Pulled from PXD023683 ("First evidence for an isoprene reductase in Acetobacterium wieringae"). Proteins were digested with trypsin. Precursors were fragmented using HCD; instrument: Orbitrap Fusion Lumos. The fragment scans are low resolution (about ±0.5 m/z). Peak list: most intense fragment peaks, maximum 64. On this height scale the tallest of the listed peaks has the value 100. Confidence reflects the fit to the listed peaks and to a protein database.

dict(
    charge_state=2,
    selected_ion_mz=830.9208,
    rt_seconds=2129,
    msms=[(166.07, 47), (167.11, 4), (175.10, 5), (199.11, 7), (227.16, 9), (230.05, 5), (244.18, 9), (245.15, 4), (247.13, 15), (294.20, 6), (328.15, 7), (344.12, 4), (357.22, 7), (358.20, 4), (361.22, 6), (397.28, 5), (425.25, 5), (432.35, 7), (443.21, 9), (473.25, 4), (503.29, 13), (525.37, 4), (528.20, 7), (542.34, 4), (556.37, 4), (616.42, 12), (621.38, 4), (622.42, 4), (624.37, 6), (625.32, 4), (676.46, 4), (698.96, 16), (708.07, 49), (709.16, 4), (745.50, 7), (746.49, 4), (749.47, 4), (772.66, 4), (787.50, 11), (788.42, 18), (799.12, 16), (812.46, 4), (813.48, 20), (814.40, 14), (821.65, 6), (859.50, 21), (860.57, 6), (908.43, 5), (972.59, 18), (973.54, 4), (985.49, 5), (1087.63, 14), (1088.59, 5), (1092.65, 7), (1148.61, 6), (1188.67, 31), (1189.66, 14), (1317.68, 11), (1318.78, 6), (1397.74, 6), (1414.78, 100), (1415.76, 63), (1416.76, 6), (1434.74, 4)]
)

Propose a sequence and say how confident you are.
VM[+15.9949]PETDLNELAASVR
Conf.: good, 90%

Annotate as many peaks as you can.
175.10 y1, 361.22 y3, 432.35 y4, 503.29 y5, 616.42 y6, 745.50 y7, 859.50 y8, 972.59 y9, 1087.63 y10, 1188.67 y11, 1317.68 y12, 1414.78 y13, 708.07 y13²⁺, 247.13 b2, 344.12 b3, 473.25 b4, 1397.74 y13-NH3, 698.96 y13-H2O²⁺, 556.37 b5-H2O, 746.49 y7 13C, 860.57 y8 13C, 973.54 y9 13C, 1088.59 y10 13C, 1189.66 y11 13C, 1318.78 y12 13C, 1415.76 y13 13C

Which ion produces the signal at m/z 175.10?
m/z 175.10 = y1; the last residue (R), charge 1+.

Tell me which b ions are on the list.
b2, b3 and b4.

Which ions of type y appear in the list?
y1, y3, y4, y5, y6, y7, y8, y9, y10, y11, y12 and y13.

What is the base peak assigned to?
The ion y13 accounts for m/z 1414.78: the last 13 residues (PETDLNELAASVR), charge 1+.